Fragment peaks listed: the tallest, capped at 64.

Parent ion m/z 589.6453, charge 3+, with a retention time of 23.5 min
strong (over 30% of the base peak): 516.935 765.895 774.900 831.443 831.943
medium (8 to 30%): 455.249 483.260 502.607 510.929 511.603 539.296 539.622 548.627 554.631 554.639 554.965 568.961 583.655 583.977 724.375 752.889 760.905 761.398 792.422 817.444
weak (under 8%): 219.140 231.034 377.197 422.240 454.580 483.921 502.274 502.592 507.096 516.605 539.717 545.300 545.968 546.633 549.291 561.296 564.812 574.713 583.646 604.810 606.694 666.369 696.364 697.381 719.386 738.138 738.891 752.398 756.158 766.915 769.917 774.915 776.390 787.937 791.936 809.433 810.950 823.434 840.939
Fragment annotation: b(12)++ 724.375 | b(13)++ 774.900 | b(14)++ 831.443 | y(14)-NH3++ 831.943 | b(13)-H2O++ 765.895 | parent-H2O+++ 583.646
Ranking:
- SPFKDRDRFQLGTLS: 90%
Modified residues: none; Elemental formula: C78H123N23O24; Calculated monoisotopic mass: 1765.9111 Da; Precursor error: +1.7 ppm; Share of listed intensity explained: 37%; Cleavages seen: 3 of 14; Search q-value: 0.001; Organism: Mus musculus; Stretches of unproven order: S1-G12

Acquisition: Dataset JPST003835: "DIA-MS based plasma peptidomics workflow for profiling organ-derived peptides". In terms of species, the sample is from Mus musculus. The study builds a DIA-MS peptidomics workflow for mouse plasma, using organ-derived peptides to make empirical spectral libraries. Peptide extracts from plasma and eleven organs were acquired by DDA and DIA, used to build libraries, and then applied to plasma DIA data. Experimental condition: material: kidney; extract: endogenous peptide extract. Protease treatment was omitted before the peptides were measured. Mass spectrometer used: timsTOF HT.